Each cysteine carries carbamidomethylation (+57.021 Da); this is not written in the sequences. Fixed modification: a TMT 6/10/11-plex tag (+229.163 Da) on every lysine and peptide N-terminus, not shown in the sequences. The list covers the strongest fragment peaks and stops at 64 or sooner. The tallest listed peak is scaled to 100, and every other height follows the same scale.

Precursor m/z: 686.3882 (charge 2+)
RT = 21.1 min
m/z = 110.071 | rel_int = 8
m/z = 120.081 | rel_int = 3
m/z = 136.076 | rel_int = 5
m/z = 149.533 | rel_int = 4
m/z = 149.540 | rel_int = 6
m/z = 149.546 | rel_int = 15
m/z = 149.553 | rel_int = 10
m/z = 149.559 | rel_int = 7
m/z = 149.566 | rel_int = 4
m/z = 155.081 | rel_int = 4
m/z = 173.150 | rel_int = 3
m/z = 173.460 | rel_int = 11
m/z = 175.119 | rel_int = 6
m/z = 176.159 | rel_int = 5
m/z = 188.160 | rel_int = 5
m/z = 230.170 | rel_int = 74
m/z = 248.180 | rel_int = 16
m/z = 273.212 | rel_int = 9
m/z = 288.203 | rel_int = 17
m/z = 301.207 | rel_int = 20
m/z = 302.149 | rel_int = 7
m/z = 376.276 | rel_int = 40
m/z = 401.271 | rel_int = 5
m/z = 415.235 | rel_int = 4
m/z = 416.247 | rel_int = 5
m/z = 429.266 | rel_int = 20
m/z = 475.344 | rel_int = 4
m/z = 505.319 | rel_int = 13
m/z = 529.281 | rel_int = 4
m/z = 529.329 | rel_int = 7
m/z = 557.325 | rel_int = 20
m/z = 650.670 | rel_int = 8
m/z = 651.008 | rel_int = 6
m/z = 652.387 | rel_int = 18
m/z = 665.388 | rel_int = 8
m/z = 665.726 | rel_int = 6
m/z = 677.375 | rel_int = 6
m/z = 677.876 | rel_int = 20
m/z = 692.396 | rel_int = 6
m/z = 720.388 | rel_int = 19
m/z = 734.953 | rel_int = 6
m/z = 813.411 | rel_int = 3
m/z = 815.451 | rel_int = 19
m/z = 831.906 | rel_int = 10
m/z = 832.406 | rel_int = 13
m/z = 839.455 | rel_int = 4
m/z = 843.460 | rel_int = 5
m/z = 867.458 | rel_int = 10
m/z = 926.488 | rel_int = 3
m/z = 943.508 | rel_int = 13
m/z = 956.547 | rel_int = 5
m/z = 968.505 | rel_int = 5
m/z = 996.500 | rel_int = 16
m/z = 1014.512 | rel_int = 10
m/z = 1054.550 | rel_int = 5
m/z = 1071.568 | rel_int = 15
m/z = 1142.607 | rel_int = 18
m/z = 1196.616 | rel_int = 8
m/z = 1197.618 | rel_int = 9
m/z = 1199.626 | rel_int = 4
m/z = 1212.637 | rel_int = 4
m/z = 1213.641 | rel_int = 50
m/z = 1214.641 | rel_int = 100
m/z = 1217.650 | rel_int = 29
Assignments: [(376.276, "y1 +K"), (505.319, "y2 +E"), (652.387, "y3 +F"), (815.451, "y4 +Y"), (943.508, "y5 +Q"), (1071.568, "y6 +Q"), (301.207, "b1 +A"), (429.266, "b2 +Q"), (557.325, "b3 +Q"), (720.388, "b4 +Y"), (867.458, "b5 +F"), (996.500, "b6 +E"), (926.488, "y5-17"), (1054.550, "y6-17"), (273.212, "a1"), (401.271, "a2"), (529.329, "a3"), (692.396, "a4"), (968.505, "a6"), (677.876, "p-17^2"), (120.081, "Imm-F"), (136.076, "Imm-Y"), (230.170, "tag ion")]
Putative peptide: AQQYFEK
Confidence in the match: high, 99%
Elemental formula: C58[13C]8H100N12[15N]2O17
Calculated mass: 1370.7600 Da
Explained intensity: 44%
Protein match: Formin-binding protein 1 (FNBP1, Q96RU3)
Residues: 151-157
Organism: Homo sapiens
Measured neutral mass: 1370.762 Da
Residues the ladder does not order: none

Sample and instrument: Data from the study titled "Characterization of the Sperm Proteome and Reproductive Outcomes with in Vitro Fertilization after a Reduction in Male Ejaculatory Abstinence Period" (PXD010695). Organism of origin: Homo sapiens. Conditions of this sample: material: sperm from semen; clinical group: normal. The protease used was trypsin. Instrument = Orbitrap Fusion; fragmentation = HCD.